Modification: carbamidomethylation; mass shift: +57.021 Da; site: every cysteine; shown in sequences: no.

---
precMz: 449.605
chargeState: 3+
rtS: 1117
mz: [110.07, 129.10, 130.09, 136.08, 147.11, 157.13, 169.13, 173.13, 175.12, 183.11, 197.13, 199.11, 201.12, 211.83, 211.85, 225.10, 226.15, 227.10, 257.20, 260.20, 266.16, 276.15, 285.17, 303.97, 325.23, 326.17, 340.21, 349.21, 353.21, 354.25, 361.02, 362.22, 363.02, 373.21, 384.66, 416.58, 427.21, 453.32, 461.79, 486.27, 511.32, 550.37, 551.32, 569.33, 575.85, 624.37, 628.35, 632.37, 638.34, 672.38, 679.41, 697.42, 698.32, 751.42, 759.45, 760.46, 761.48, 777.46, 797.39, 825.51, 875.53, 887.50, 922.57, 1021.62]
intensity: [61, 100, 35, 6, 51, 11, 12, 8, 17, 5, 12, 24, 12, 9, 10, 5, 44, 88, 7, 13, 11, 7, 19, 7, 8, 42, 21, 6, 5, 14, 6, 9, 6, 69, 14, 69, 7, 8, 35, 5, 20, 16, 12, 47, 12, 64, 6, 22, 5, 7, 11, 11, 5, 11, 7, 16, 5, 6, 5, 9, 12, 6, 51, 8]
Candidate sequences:
1. VPEVPKKPVPEK (0.99)
Mods: none; Formula: C63H107N15O17; Monoisotopic mass: 1345.7969 Da; Explained intensity: 77%; Cleavages seen: 11 of 11; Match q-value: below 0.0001; From protein: Titin (Ttn, A2ASS6); Protein positions: 10936-10947; Neutral mass: 1345.793 Da
Peak annotations: y1-H2O at 129.10; y1-NH3 at 130.09; y1 at 147.11; a2 at 169.13; b2 at 197.13; internal PE-CO at 199.11; internal PK at 226.15; internal PE at 227.10; internal KK at 257.20; y2 at 276.15; y5^2+ at 285.17; b3 at 326.17; y6-H2O^2+ at 340.21; y6^2+ at 349.21; internal PKK at 354.25; y3 at 373.21; y11^3+ at 416.58; internal VPKK at 453.32; y8^2+ at 461.79; y9^2+ at 511.32; internal PKKPV at 550.37; y5-H2O at 551.32; y5 at 569.33; y10^2+ at 575.85; y11^2+ at 624.37; b6-H2O at 632.37; y6-H2O at 679.41; y6 at 697.42; b7-H2O at 760.46; y7 at 825.51; b8 at 875.53; y8 at 922.57; y9 at 1021.62

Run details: The sample analysed here came from Mus musculus. The proteins were cleaved with trypsin. Data were collected with HCD fragmentation on Q Exactive HF.